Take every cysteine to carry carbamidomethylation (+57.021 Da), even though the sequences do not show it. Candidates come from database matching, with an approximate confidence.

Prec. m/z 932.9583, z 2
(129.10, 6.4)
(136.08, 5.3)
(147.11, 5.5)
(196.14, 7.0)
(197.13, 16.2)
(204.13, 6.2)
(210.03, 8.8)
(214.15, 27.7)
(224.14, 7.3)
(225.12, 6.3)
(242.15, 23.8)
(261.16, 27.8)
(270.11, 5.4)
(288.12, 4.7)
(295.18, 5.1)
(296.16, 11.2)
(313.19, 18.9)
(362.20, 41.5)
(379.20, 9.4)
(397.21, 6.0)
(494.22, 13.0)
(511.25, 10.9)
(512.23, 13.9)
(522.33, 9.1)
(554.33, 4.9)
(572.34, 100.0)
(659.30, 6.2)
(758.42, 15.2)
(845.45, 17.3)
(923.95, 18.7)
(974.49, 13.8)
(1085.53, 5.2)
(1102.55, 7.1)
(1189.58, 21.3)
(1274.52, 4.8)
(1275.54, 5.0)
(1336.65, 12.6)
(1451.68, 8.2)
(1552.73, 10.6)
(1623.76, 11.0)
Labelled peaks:
147.11  y1+
204.13  y2+
261.16  y3+
362.20  y4+
572.34  y6+
758.42  y7+
845.45  y8+
974.49  y9+
1102.55  y10+
1189.58  y11+
1336.65  y12+
1451.68  y13+
1552.73  y14+
1623.76  y15+
242.15  b2+
313.19  b3+
129.10  y1-H2O+
554.33  y6-H2O+
1085.53  y10-NH3+
224.14  b2-H2O+
225.12  b2-NH3+
295.18  b3-H2O+
296.16  b3-NH3+
397.21  b4-NH3+
511.25  b5-H2O+
512.23  b5-NH3+
659.30  b6-NH3+
214.15  a2+
923.95  parent-H2O++
270.11  internal ATD-H2O
288.12  internal ATD
Shortlist:
1. QLATDFSQESWPITGGK (near certain)
Molecular formula: C83H125N21O28 | Calculated monoisotopic mass: 1863.9003 Da | Matched intensity: 86% | Protein: Lethal giant larvae (PLOB_00004736, A0ABN8NB81) | Position in protein: 412-428 | Neutral mass: 1863.902 Da | Residues the ladder does not order: Q1-L2, P12-I13

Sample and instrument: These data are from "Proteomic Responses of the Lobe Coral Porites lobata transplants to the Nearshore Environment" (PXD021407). Sample origin: Porites lobata. Experimental condition: material: coral fragment; extract: host S9 post-mitochondrial protein fraction, tryptic digest. Protein digestion was performed with trypsin. For these measurements the instrument was Q Exactive and fragmentation was done by HCD.